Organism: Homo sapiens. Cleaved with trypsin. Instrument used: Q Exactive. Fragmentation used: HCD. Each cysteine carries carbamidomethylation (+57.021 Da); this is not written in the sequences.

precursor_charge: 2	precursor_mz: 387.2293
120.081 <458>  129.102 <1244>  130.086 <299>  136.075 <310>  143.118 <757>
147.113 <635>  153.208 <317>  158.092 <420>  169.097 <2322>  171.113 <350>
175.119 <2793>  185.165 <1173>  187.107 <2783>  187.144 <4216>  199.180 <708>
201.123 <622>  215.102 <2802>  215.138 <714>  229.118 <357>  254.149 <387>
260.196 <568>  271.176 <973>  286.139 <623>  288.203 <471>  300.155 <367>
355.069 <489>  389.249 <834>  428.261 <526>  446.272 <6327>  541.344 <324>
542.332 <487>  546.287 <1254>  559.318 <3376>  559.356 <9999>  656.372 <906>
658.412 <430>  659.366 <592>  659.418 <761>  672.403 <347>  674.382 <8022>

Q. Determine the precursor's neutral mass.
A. Take the m/z, subtract 1.00728, multiply what remains by 2, and you get 772.444 Da.

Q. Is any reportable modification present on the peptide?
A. No.

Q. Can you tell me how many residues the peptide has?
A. Number of residues: 7.

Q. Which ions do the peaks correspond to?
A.
175.12  y1 +R
288.20  y2 +L
389.25  y3 +T
446.27  y4 +G
559.36  y5 +L
674.38  y6 +D
215.10  b2 +VD
158.09  y1-NH3
271.18  y2-NH3
428.26  y4-H2O
541.34  y5-H2O
542.33  y5-NH3
656.37  y6-H2O
187.11  a2
143.12  internal LG-CO
171.11  internal LG
187.14  internal TL-CO
201.12  internal DL-CO
215.14  internal TL
229.12  internal DL
286.14  internal DLG

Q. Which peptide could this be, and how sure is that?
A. VDLGTLR
Estimated probability: 0.90
Other candidates: VDAGGKVK, 0.05
The evidence is split between these peptides.

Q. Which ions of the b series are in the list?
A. b2.